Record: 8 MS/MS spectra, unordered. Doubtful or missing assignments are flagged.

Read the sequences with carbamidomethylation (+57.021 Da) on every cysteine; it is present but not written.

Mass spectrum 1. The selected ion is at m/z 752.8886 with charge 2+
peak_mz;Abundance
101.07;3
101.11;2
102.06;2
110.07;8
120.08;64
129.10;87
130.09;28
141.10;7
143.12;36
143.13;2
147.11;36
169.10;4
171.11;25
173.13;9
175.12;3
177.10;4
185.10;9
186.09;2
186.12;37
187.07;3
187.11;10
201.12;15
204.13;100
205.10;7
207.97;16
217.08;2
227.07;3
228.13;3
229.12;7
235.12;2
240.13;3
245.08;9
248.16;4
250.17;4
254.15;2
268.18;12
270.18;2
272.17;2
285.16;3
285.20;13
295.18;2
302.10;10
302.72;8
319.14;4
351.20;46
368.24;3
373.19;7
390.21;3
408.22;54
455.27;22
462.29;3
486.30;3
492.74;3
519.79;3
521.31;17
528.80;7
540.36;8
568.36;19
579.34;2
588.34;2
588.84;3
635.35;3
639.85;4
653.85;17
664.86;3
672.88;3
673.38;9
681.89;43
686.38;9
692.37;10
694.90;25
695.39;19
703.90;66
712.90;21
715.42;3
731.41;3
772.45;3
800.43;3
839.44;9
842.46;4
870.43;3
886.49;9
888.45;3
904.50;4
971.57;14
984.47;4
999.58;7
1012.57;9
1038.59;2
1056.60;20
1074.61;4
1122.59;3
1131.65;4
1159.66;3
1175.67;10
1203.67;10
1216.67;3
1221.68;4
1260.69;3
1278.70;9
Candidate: KRTS[Phospho]IFGNLGFGK - leaning; KRT[Phospho]SIFGNLGFGK - doubtful
The site of the modification is ambiguous.
Fragment matches, assuming the first: {"147.11": "y1+", "204.13": "y2+", "351.20": "y3+", "408.22": "y4+", "521.31": "y5+", "635.35": "y6+", "692.37": "y7+", "839.44": "y8+", "285.20": "b2+", "870.43": "b7+", "984.47": "b8+", "492.74": "b8++", "129.10": "y1-H2O+", "130.09": "y1-NH3+", "186.12": "y2-H2O+", "187.11": "y2-NH3+", "390.21": "y4-H2O+", "1122.59": "y11-H3PO4+", "1278.70": "y12-H3PO4+", "639.85": "y12-H3PO4++", "268.18": "b2-NH3+", "368.24": "b3-H2O+", "455.27": "b4-H3PO4+", "568.36": "b5-H3PO4+", "715.42": "b6-H3PO4+", "772.45": "b7-H3PO4+", "886.49": "b8-H3PO4+", "999.58": "b9-H3PO4+", "1056.60": "b10-H3PO4+", "528.80": "b10-H3PO4++", "1203.67": "b11-H3PO4+", "1260.69": "b12-H3PO4+", "101.11": "a1+", "703.90": "p-H3PO4++", "143.12": "int. LG-CO", "171.11": "int. LG", "177.10": "int. FG-CO", "205.10": "int. FG", "228.13": "int. NL", "285.16": "int. GNL", "319.14": "int. FGN", "120.08": "imm. F"}

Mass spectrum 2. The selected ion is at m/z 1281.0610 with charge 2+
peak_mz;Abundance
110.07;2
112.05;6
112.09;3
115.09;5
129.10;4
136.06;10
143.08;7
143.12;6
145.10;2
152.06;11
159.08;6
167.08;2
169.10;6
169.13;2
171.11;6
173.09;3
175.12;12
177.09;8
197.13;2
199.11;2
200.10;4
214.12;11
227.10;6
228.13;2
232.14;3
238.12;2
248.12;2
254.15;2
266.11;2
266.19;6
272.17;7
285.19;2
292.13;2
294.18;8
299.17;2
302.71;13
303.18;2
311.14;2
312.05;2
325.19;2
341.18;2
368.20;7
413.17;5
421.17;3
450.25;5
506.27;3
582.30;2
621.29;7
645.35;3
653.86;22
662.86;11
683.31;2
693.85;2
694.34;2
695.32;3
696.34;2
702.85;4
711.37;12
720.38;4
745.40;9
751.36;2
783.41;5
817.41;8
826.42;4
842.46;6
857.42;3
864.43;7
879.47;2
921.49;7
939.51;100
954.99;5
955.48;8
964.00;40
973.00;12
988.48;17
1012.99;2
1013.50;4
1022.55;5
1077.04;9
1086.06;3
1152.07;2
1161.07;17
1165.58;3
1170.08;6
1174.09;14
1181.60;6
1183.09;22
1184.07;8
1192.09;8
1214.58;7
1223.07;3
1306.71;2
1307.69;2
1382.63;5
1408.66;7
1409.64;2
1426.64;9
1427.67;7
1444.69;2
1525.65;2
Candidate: [Acetyl]-TS[Phospho]PEPPVPDDQRT[Phospho]PPPPTFAGR - leaning; [Acetyl]-T[Phospho]SPEPPVPDDQRT[Phospho]PPPPTFAGR - doubtful
The site of the modification is ambiguous.
Fragment matches, assuming the first: {"175.12": "y1+", "232.14": "y2+", "303.18": "y3+", "450.25": "y4+", "745.40": "y7+", "842.46": "y8+", "939.51": "y9+", "702.85": "y12++", "1012.99": "y18++", "921.49": "y9-H2O+", "1022.55": "y10-H3PO4+", "1306.71": "y12-H3PO4+", "653.86": "y12-H3PO4++", "694.34": "y12-NH3++", "711.37": "y13-H3PO4++", "751.36": "y13-H2O++", "817.41": "y15-H3PO4++", "964.00": "y18-H3PO4++", "294.18": "int. PPV", "621.29": "int. PPVPDD", "112.09": "imm. R-NH3"}

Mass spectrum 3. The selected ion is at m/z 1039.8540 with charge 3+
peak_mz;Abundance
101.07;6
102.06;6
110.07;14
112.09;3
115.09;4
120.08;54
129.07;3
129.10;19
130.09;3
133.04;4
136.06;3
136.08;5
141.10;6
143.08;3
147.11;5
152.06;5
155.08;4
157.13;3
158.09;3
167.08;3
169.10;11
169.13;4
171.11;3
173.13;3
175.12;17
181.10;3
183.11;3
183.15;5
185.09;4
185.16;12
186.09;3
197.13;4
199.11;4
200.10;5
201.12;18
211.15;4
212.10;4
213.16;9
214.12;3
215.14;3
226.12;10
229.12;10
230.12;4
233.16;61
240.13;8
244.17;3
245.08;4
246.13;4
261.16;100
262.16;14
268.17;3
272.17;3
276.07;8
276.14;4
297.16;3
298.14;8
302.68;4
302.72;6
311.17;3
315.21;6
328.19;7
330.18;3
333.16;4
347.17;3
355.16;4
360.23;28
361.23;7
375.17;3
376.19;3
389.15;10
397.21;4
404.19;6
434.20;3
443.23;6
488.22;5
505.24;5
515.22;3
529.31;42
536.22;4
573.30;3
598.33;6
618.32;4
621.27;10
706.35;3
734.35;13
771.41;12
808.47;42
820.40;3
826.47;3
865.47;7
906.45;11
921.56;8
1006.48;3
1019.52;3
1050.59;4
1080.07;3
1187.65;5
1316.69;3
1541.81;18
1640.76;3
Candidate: FLVIDCITGFQALPQEHEIPLS[Phospho]PAVSR - confident
Molecular formula: C138H218N35O43PS; Intensity explained: 74%
Fragment matches: {"175.12": "y1+", "529.31": "y5+", "906.45": "y8+", "820.40": "y14++", "261.16": "b2+", "360.23": "b3+", "1019.52": "b9+", "158.09": "y1-NH3+", "598.33": "y6-H3PO4+", "808.47": "y8-H3PO4+", "921.56": "y9-H3PO4+", "1050.59": "y10-H3PO4+", "1187.65": "y11-H3PO4+", "1541.81": "y14-H3PO4+", "771.41": "y14-H3PO4++", "1080.07": "y20-H3PO4++", "233.16": "a2+", "141.10": "int. PA-CO", "169.10": "int. PA", "171.11": "int. AV", "183.15": "int. LP-CO", "185.16": "int. LV-CO", "197.13": "int. IT-H2O", "200.10": "int. QA", "201.12": "int. ID-CO", "211.15": "int. LP", "213.16": "int. LV", "215.14": "int. IT", "226.12": "int. PQ", "229.12": "int. ID", "268.17": "int. PAV", "276.07": "int. DC", "276.14": "int. FQ", "328.19": "int. VID", "333.16": "int. GFQ", "347.17": "int. FQA", "355.16": "int. PQE", "375.17": "int. CIT", "389.15": "int. IDC", "404.19": "int. GFQA", "434.20": "int. TGFQ", "488.22": "int. VIDC", "621.27": "int. PQEHE", "734.35": "int. PQEHEI", "101.07": "imm. Q", "102.06": "imm. E", "110.07": "imm. H", "112.09": "imm. R-NH3", "120.08": "imm. F", "133.04": "imm. C(cam)"}

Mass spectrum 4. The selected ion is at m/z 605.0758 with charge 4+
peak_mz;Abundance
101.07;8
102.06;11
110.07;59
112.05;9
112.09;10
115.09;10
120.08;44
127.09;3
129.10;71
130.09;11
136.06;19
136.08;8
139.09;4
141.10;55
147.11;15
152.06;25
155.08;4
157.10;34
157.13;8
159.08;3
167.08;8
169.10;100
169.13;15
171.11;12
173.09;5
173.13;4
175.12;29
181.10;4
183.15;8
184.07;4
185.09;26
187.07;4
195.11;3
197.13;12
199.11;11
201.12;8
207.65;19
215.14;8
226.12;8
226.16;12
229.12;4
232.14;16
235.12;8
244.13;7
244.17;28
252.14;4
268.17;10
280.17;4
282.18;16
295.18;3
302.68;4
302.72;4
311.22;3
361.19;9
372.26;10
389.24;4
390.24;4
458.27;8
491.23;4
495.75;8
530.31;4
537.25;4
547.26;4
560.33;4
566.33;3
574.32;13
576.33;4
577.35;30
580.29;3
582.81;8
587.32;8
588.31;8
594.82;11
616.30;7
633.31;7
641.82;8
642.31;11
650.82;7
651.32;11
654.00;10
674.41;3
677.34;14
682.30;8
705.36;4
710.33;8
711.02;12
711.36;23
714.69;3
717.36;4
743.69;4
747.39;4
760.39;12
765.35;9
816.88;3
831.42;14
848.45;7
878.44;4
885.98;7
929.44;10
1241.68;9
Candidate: APVPALLS[Phospho]PLHPSLLAGESDKPK - confident
Molecular formula: C107H178N27O34P; Intensity explained: 39%
Fragment matches: {"147.11": "y1+", "244.17": "y2+", "372.26": "y3+", "574.32": "y5+", "760.39": "y7+", "831.42": "y8+", "1241.68": "y12+", "878.44": "y16++", "587.32": "y22++++", "169.10": "b2+", "268.17": "b3+", "129.10": "y1-H2O+", "130.09": "y1-NH3+", "226.16": "y2-H2O+", "885.98": "y17-H3PO4++", "141.10": "a2+", "282.18": "int. PAL", "102.06": "imm. E", "110.07": "imm. H"}

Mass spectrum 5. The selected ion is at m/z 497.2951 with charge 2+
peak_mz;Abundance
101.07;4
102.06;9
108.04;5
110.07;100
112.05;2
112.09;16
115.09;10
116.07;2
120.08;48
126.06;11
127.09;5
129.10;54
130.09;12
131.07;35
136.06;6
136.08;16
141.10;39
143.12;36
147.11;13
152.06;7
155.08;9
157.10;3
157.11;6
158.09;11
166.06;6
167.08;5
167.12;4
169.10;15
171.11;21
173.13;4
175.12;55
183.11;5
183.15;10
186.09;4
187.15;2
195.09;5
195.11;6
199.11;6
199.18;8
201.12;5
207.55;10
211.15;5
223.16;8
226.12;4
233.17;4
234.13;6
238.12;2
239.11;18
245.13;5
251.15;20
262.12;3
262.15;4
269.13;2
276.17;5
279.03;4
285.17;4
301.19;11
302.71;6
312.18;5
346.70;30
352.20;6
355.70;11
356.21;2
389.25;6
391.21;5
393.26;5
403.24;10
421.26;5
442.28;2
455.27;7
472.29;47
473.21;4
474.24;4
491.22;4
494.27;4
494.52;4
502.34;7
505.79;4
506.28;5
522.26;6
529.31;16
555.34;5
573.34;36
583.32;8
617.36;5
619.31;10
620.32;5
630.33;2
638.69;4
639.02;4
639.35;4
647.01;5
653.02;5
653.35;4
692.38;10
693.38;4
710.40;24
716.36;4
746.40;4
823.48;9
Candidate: GILHTPISR - confident
Molecular formula: C44H76N14O12; Intensity explained: 40%
Fragment matches: {"175.12": "y1+", "472.29": "y4+", "573.34": "y5+", "710.40": "y6+", "355.70": "y6++", "823.48": "y7+", "171.11": "b2+", "421.26": "b4+", "157.11": "y1-H2O+", "158.09": "y1-NH3+", "245.13": "y2-NH3+", "455.27": "y4-NH3+", "692.38": "y6-H2O+", "346.70": "y6-H2O++", "143.12": "a2+", "393.26": "a4+", "352.20": "int. LHT", "110.07": "imm. H", "112.09": "imm. R-NH3"}

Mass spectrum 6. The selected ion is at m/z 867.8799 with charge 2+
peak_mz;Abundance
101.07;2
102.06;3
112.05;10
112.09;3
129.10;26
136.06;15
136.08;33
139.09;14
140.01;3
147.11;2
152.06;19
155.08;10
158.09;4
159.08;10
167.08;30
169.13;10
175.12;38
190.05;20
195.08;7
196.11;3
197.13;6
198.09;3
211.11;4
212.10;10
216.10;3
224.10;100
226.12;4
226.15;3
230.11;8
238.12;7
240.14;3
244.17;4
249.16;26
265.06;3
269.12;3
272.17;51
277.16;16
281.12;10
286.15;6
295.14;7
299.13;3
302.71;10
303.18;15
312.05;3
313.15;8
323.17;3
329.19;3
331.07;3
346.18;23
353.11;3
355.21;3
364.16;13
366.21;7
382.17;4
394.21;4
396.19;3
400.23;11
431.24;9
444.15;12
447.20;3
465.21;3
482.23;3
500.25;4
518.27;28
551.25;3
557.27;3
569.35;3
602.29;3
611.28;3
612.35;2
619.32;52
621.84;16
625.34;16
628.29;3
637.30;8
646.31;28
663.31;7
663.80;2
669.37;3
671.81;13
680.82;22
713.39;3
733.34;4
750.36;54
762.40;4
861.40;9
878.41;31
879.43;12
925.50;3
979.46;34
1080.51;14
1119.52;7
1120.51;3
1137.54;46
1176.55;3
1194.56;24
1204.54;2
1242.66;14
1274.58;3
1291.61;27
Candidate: LYS[Phospho]PGGTTQMTSQQR - confident
Molecular formula: C68H112N21O28PS; Intensity explained: 53%
Fragment matches: {"175.12": "y1+", "303.18": "y2+", "431.24": "y3+", "518.27": "y4+", "619.32": "y5+", "750.36": "y6+", "878.41": "y7+", "979.46": "y8+", "1080.51": "y9+", "1137.54": "y10+", "1194.56": "y11+", "1291.61": "y12+", "646.31": "y12++", "277.16": "b2+", "444.15": "b3+", "158.09": "y1-NH3+", "286.15": "y2-NH3+", "602.29": "y5-NH3+", "733.34": "y6-NH3+", "1120.51": "y10-NH3+", "1176.55": "y11-H2O+", "1274.58": "y12-NH3+", "637.30": "y12-H2O++", "680.82": "y13-H3PO4++", "346.18": "b3-H3PO4+", "500.25": "b5-H3PO4+", "557.27": "b6-H3PO4+", "1119.52": "b11-H3PO4+", "249.16": "a2+", "155.08": "int. PG", "159.08": "int. GT", "198.09": "int. SQ-H2O", "212.10": "int. PGG", "216.10": "int. SQ", "230.11": "int. TQ", "265.06": "int. S[Phospho]P", "313.15": "int. PGGT", "331.07": "int. YS[Phospho]", "101.07": "imm. Q", "112.09": "imm. R-NH3", "136.08": "imm. Y"}

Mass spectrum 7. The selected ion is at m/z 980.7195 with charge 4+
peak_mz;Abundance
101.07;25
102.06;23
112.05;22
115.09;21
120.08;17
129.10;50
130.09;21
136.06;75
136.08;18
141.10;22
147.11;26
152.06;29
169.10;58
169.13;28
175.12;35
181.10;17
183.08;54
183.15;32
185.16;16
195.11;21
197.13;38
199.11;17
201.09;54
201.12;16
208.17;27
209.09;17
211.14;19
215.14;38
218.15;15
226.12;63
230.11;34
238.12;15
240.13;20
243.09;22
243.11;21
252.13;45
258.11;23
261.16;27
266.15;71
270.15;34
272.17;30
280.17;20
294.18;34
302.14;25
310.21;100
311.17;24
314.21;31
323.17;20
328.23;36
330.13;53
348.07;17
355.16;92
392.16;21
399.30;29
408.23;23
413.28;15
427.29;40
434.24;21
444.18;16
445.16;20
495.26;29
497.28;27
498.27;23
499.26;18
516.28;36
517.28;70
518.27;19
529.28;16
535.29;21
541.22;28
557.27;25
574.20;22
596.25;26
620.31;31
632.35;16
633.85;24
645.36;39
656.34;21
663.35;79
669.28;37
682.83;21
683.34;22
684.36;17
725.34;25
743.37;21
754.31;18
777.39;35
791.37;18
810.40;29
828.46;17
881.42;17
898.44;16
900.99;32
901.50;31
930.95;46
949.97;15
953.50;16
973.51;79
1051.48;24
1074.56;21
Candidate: SNQNLNAGVTPAADADQPQEPPAPATPIT[Phospho]PVNPASFNK - tentative; SNQNLNAGVTPAADADQPQEPPAPAT[Phospho]PITPVNPASFNK - doubtful; SNQNLNAGVT[Phospho]PAADADQPQEPPAPATPITPVNPASFNK - doubtful
The site of the modification is ambiguous.
Fragment matches, assuming the first: {"147.11": "y1+", "261.16": "y2+", "408.23": "y3+", "495.26": "y4+", "663.35": "y6+", "777.39": "y7+", "973.51": "y9+", "682.83": "y12++", "949.97": "y18++", "444.18": "b4+", "557.27": "b5+", "898.44": "b9+", "129.10": "y1-H2O+", "130.09": "y1-NH3+", "323.17": "y6-H2O++", "633.85": "y12-H3PO4++", "900.99": "y18-H3PO4++", "881.42": "b9-NH3+", "101.07": "imm. Q", "102.06": "imm. E", "120.08": "imm. F", "683.34": "y12++ M+1"}

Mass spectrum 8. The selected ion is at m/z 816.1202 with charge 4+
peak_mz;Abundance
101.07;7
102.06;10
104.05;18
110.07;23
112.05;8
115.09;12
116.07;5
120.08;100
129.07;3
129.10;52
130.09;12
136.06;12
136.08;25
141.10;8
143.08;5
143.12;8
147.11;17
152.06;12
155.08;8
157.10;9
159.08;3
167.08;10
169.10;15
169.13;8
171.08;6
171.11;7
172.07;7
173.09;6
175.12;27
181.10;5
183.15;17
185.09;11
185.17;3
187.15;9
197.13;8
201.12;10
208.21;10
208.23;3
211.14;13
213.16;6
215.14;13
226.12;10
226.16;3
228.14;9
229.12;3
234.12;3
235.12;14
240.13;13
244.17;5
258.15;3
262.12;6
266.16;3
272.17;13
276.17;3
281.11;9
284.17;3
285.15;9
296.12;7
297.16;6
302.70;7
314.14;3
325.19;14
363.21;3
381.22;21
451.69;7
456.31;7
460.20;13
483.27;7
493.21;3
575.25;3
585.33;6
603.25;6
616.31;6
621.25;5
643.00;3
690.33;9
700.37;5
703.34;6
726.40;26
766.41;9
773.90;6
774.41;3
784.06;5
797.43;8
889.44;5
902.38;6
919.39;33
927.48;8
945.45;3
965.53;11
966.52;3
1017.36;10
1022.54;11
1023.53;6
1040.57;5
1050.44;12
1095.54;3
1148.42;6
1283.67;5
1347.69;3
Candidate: RTYAS[Phospho]ENDMPSEGSYPINFGPAAPFTPHK - leaning; RT[Phospho]YASENDMPSEGSYPINFGPAAPFTPHK - doubtful
The site of the modification is ambiguous.
Fragment matches, assuming the first: {"147.11": "y1+", "284.17": "y2+", "381.22": "y3+", "726.40": "y6+", "797.43": "y7+", "965.53": "y9+", "483.27": "y9++", "1022.54": "y10+", "1283.67": "y12+", "1017.36": "b8+", "1148.42": "b9+", "129.10": "y1-H2O+", "130.09": "y1-NH3+", "363.21": "y3-H2O+", "690.33": "b6-H3PO4+", "919.39": "b8-H3PO4+", "460.20": "b8-H3PO4++", "1050.44": "b9-H3PO4+", "226.12": "int. GPA", "240.13": "int. PAA", "296.12": "int. PSE-H2O", "297.16": "int. GPAA", "314.14": "int. PSE", "325.19": "int. PIN", "621.25": "int. PSEGSY", "102.06": "imm. E", "104.05": "imm. M", "110.07": "imm. H", "120.08": "imm. F", "136.08": "imm. Y"}

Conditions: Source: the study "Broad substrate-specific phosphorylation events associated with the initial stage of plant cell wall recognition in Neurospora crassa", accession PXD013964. Sample from Neurospora crassa. The proteins had been digested by trypsin. The spectra were recorded on Q Exactive.